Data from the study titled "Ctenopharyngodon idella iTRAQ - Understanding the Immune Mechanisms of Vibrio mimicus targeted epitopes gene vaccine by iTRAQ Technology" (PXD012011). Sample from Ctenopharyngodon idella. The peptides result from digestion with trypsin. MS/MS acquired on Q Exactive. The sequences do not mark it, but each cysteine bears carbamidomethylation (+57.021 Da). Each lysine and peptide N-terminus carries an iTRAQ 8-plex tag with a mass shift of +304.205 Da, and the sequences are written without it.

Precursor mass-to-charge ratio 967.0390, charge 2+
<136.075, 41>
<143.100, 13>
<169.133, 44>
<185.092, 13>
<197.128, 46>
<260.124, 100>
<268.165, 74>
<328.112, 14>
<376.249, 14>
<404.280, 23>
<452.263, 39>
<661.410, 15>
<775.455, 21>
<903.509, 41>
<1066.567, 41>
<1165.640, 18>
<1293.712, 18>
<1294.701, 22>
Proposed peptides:
- AATLNQYVQPVALPSG	99%
Mods: only the fixed ones | Theoretical neutral mass: 1932.0623 Da | Precursor error: +0.6 ppm | Explained intensity: 81% | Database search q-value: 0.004 | Neutral mass: 1932.063 Da | Cleavage: one end was not made by the enzyme | Order not fixed by the main ion series: A2-L4, P10-L13, P14-G16
Fragment matches:
* 136.075 = Y immonium
* 169.133 = internal PV-CO
* 185.092 = internal PS
* 197.128 = internal PV
* 260.124 = y3
* 268.165 = internal PVA
* 376.249 = b1
* 661.410 = b4
* 775.455 = b5
* 903.509 = b6
* 1066.567 = b7
* 1165.640 = b8
* 1293.712 = b9